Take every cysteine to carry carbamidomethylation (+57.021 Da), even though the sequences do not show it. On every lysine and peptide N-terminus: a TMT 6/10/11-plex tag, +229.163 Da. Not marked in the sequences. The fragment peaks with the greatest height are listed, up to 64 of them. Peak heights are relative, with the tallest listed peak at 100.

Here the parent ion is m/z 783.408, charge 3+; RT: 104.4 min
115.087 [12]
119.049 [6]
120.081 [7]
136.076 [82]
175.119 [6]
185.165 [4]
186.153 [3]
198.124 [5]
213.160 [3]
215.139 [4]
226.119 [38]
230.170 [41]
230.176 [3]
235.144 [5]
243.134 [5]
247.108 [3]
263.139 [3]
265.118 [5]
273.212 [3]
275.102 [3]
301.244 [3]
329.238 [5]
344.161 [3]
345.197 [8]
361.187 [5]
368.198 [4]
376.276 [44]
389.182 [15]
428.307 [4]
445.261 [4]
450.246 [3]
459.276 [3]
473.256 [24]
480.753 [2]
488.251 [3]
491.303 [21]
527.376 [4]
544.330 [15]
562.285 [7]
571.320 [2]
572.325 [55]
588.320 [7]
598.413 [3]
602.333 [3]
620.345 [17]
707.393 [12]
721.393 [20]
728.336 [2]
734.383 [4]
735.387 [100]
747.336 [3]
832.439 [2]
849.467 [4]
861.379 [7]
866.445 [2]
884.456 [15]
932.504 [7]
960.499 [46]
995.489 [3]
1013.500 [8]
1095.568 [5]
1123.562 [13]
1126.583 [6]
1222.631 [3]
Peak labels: b4 (735.39) | Imm-Y (136.08) | b3 (572.33) | b6 (960.50) | y1 (376.28) | tag ion (230.17) | int(PQ) (226.12) | b2 (473.26) | y2 (491.30) | y4 (721.39) | y3 (620.35) | a3 (544.33) | y5 (884.46) | int(YPQ) (389.18) | b7 (1123.56) | a4 (707.39) | b1 (345.20) | y6 (1013.50) | a6 (932.50) | y7 (1126.58) | a7 (1095.57) | int(YT) (265.12) | int(PQ-CO) (198.12) | int(IE) (243.13) | int(VY-CO) (235.14) | int(VI-CO) (185.17) | int(IE-CO) (215.14) | a2 (445.26) | y3-H2O (602.33) | y6-H2O (995.49) | b8 (1222.63) | int(YT-H2O) (247.11) | int(VI) (213.16) | int(QVYP) (488.25) | int(VY) (263.14) | y5-H2O (866.45) | b5 (832.44)
Peptide candidates:
1. DQVYPQYVIEYTEDK	0.99
Chemical formula: C102[13C]8H164N20[15N]2O34 | Monoisotopic mass: 2347.1989 Da | Matched intensity: 85% | Cleavages seen: 14 of 14 | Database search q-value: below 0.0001 | Protein's organism: Homo sapiens | Neutral mass: 2347.202 Da | Order taken from the database: none

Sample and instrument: Organism(s): Homo sapiens. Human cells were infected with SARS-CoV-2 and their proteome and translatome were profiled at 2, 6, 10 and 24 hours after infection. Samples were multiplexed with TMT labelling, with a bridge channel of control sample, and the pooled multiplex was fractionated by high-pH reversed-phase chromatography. Conditions of this sample: run type: fraction series; material: cells; fraction: 3. The peptides result from digestion with trypsin. Which instrument and fragmentation? Q Exactive HF and HCD.